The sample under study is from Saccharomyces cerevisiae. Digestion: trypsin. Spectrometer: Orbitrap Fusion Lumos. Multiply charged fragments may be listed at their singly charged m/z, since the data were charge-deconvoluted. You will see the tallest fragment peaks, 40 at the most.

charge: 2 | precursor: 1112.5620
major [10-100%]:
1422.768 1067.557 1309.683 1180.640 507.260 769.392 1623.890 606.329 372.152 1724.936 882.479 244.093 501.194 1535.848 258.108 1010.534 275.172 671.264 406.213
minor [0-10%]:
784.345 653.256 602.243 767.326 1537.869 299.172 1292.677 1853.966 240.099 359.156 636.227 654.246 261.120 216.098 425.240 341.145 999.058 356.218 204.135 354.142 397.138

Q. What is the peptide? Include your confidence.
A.
1. NEQETSILELGQLYVTMGAK - 99%

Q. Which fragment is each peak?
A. a2 216.098; internal EQ-H2O 240.099; b2 244.093; internal EQ 258.108; y3 275.172; internal LGQ 299.172; internal QET-H2O 341.145; b3-H2O 354.142; internal ILE 356.218; internal QET 359.156; b3 372.152; y4 406.213; b4 501.194; y5 507.260; b5 602.243; y6 606.329; b6-H2O 671.264; y7 769.392; b7-H2O 784.345; y8 882.479; y9 1010.534; y10 1067.557; y11 1180.640; y12 1309.683; y13 1422.768; y14 1535.848

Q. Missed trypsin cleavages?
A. None.

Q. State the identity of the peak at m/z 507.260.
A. Ion y5 is the peak at m/z 507.260: the last 5 residues (TMGAK), charge 1+.

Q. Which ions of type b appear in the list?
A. b2, b3, b4 and b5.